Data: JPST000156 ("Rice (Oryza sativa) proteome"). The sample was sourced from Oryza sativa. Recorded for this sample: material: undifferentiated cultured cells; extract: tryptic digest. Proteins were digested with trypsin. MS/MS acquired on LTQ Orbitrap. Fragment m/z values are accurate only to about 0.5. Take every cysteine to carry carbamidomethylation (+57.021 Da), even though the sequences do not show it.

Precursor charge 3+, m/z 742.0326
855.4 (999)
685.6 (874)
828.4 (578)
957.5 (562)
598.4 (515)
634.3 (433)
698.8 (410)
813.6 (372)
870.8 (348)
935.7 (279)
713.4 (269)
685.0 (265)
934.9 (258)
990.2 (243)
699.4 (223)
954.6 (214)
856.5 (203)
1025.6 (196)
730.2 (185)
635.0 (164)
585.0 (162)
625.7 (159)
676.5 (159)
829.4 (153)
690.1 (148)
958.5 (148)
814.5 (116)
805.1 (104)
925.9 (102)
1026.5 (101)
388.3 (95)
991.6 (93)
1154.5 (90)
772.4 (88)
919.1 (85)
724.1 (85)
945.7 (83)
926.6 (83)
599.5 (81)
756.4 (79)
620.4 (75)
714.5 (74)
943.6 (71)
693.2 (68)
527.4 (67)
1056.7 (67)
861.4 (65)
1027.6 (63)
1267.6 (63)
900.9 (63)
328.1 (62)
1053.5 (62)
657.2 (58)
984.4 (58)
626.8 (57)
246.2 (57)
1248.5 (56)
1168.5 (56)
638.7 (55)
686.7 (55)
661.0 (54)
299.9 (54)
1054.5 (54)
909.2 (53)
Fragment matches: 246.2 -> y2 +AR | 388.3 -> y4 +AA | 598.4 -> y6 +PL | 299.9 -> y6 2+ | 713.4 -> y7 +D | 828.4 -> y8 +D | 957.5 -> y9 +E | 1056.7 -> y10 +V | 685.6 -> y13 2+ +PTD | 870.8 -> y16 2+ +DRV | 934.9 -> y17 2+ +E | 991.6 -> y18 2+ +L | 855.4 -> b8 | 1053.5 -> b10 +PT | 527.4 -> b10 2+ | 1168.5 -> b11 +D | 585.0 -> b11 2+ | 1267.6 -> b12 +V | 634.3 -> b12 2+ | 698.8 -> b13 2+ +E | 919.1 -> b17 2+ | 954.6 -> b18 2+ +A | 990.2 -> b19 2+ +A | 1025.6 -> b20 2+ +A | 1154.5 -> y11-NH3 | 676.5 -> y13-H2O 2+ | 861.4 -> y16-H2O 2+ | 805.1 -> b15-H2O 2+ | 599.5 -> y6 M+1 | 714.5 -> y7 M+1 | 829.4 -> y8 M+1 | 856.5 -> b8 M+1 | 958.5 -> y9 M+1
Leading candidate: GANLEDRVPTDVEDDPLAAAR
Est. probability: 99%
Could also be: nothing close
Mods: none
Elemental formula: C92H150N28O36
Intensity explained: 70%
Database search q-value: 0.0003
Taxon: Oryza sativa
Precursor neutral mass: 2223.076 Da